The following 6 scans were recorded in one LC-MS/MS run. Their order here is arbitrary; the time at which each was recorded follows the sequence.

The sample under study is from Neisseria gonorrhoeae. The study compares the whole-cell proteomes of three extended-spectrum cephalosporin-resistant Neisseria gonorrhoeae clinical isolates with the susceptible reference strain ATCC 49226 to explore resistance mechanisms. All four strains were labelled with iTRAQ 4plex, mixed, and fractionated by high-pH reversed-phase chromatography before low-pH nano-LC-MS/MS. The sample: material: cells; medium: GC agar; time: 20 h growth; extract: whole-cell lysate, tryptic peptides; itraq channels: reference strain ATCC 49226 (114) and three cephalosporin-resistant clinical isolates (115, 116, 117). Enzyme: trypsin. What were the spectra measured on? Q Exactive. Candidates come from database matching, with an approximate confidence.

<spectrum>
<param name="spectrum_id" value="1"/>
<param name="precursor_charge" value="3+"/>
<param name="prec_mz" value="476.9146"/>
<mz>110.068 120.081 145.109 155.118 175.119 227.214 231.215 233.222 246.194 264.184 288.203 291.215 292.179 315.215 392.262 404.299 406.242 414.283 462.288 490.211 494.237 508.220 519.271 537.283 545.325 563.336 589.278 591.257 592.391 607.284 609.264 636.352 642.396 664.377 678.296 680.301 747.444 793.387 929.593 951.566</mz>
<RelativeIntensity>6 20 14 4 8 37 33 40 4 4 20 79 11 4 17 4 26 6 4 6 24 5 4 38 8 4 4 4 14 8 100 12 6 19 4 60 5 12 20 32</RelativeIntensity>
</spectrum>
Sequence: (itraq4)-FSDDALVMDK(itraq4) - near certain
Fragment assignments:
mz,ion
291.215,y1
406.242,y2
537.283,y3
636.352,y4
292.179,b1
494.237,b3
609.264,b4
680.301,b5
793.387,b6
519.271,y3-H2O
591.257,b4-H2O
264.184,a1
120.081,Imm-F
145.109,tag ion
Elution time: 59.8 minutes

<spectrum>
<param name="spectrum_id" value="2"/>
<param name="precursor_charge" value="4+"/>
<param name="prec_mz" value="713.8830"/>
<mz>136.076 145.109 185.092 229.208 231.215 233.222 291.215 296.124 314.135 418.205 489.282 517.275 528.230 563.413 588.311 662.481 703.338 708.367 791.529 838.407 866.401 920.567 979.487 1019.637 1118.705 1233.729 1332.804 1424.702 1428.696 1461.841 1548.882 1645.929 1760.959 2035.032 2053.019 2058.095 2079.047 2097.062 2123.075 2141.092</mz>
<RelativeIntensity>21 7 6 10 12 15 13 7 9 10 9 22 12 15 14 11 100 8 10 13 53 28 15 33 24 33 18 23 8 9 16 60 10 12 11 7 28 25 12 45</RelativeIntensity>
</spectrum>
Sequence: (itraq4)-ESGVADYILDPSEVDVVEEVK(itraq4)K(itraq4) - near certain
Fragment assignments:
mz,ion
291.215,y1
563.413,y2
662.481,y3
791.529,y4
920.567,y5
1019.637,y6
1118.705,y7
1233.729,y8
1332.804,y9
1461.841,y10
1548.882,y11
1645.929,y12
1760.959,y13
418.205,b3
517.275,b4
588.311,b5
703.338,b6
866.401,b7
979.487,b8
489.282,a4
838.407,a7
185.092,int(PS)
296.124,int(PSE-H2O)
314.135,int(PSE)
528.230,int(PSEVD)
136.076,Imm-Y
145.109,tag ion
Elution time: 83.6 minutes

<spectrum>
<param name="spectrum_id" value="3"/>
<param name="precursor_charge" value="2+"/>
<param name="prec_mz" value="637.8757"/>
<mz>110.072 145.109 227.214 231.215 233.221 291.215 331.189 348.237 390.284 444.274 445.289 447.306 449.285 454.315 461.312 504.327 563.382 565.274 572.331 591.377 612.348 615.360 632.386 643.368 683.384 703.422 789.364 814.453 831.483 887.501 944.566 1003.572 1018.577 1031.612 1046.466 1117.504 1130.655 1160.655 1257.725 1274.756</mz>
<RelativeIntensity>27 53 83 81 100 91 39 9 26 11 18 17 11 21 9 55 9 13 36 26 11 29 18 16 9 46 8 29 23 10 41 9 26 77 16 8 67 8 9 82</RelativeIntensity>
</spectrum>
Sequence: (itraq4)-WLQAQGGVK(itraq4) - near certain
Fragment assignments:
mz,ion
291.215,y1
390.284,y2
447.306,y3
504.327,y4
632.386,y5
703.422,y6
831.483,y7
944.566,y8
331.189,b1
444.274,b2
572.331,b3
643.368,b4
615.360,y5-NH3
814.453,y7-NH3
145.109,tag ion
Elution time: 48.1 minutes

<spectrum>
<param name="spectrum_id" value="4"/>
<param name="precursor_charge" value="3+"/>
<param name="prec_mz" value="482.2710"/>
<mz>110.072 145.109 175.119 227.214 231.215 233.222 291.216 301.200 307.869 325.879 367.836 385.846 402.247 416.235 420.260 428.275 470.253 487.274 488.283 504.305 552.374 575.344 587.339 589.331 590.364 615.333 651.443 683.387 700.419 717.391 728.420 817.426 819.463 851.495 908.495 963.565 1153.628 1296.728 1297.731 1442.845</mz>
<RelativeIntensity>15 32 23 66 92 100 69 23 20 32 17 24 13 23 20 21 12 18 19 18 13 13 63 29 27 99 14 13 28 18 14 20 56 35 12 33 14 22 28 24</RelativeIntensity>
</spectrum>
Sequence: (itraq4)-RDAQIQTALER - near certain
Fragment assignments:
mz,ion
175.119,y1
488.283,y4
589.331,y5
717.391,y6
416.235,b2
487.274,b3
615.333,b4
728.420,b5
587.339,a4
700.419,a5
145.109,tag ion
Elution time: 34.5 minutes

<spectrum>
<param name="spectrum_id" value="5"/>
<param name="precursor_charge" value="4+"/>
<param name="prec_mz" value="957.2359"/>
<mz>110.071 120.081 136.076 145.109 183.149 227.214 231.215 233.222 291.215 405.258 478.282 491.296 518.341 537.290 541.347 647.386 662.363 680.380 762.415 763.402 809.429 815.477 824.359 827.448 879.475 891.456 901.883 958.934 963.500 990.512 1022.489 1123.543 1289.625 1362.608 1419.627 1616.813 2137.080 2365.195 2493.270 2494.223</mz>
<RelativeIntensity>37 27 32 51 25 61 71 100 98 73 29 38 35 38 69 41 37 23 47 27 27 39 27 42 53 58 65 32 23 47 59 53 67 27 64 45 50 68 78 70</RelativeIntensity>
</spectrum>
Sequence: (itraq4)-IGYTTFYGNQIVDVHGLNIDQPLTMEDEINK(itraq4) - near certain
Fragment assignments:
mz,ion
291.215,y1
405.258,y2
518.341,y3
647.386,y4
762.415,y5
891.456,y6
1022.489,y7
1123.543,y8
478.282,b3
680.380,b5
827.448,b6
990.512,b7
1289.625,b10
1616.813,b13
2137.080,b18
2365.195,b20
2493.270,b21
662.363,b5-H2O
809.429,b6-H2O
110.071,Imm-H
120.081,Imm-F
136.076,Imm-Y
145.109,tag ion
Elution time: 97.9 minutes

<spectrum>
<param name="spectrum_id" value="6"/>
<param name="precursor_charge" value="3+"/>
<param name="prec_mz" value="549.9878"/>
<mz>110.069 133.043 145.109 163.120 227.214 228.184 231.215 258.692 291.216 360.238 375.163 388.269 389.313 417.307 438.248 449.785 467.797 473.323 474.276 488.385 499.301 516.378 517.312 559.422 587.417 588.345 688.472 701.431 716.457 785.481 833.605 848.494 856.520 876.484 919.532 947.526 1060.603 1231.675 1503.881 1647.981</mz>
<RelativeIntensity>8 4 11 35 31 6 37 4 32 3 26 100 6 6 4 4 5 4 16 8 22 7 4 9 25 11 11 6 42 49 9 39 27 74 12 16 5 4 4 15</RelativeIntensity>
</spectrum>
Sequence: (itraq4)-K(itraq4)VAEC(cam)ALAEPK(itraq4) - near certain
Fragment assignments:
mz,ion
291.216,y1
388.269,y2
517.312,y3
588.345,y4
701.431,y5
417.307,b1
516.378,b2
258.692,b2^2
587.417,b3
716.457,b4
876.484,b5
947.526,b6
1060.603,b7
499.301,y3-H2O
389.313,a1
488.385,a2
559.422,a3
848.494,a5
919.532,a6
133.043,Imm-C(cam)
145.109,tag ion
Elution time: 32.0 minutes